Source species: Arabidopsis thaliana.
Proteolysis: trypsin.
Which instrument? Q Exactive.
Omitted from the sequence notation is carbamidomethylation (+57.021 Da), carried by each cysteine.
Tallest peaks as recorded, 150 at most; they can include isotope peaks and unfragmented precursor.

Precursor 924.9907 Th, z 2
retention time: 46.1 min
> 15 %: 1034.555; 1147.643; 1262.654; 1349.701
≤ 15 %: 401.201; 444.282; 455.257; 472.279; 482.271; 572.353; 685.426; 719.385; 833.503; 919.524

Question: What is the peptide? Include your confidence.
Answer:
* LTEGVSDLDSFLQSLPK (confident)

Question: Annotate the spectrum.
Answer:
1349.701	y12
1262.654	y11
1034.555	y9
1147.643	y10
919.524	y8
401.201	b4
444.282	y4
685.426	y6
482.271	b5-H2O

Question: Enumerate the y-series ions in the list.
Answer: y4, y6, y8, y9, y10, y11 and y12.